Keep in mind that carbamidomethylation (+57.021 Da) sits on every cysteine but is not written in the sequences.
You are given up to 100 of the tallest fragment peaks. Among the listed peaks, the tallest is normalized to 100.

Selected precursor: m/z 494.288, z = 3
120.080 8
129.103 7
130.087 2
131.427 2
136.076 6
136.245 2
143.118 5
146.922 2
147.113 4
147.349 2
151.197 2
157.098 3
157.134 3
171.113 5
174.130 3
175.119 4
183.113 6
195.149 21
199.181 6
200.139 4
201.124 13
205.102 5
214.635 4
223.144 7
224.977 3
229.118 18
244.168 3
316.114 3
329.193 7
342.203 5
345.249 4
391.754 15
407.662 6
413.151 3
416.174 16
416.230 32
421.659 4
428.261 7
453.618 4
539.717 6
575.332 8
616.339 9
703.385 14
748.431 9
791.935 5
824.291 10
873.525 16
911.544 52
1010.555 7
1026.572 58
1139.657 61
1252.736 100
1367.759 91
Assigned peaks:
175.119: y1
329.193: y3
391.754: y7++
911.544: y8
1026.572: y9
1139.657: y10
1252.736: y11
1367.759: y12
229.118: b2
342.203: b3
201.124: a2
316.114: internal-DEA
Match: IDLIDEALLRPGR
Estimated probability: 0.98
Molecular formula: C65H113N19O20
Monoisotopic mass: 1479.8409 Da
Share of listed intensity explained: 61%
Backbone bonds with an ion: 8 of 12
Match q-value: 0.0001

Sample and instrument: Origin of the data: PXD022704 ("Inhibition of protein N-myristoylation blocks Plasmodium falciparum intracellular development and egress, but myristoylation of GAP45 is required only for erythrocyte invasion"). The sample comes from Plasmodium falciparum 3D7. Recorded for this sample: strain: 3D7; material: schizont-stage parasites (saponin-lysed infected erythrocytes); treatment: vehicle (DMSO); time: 11 hours labelling, 34 to 45 hours post-invasion; medium: RPMI 1640 with Albumax II; extract: YnMyr-labelled proteins, neutravidin enriched. The peptides come from proteins digested with trypsin. The experiment used Q Exactive as its mass spectrometer.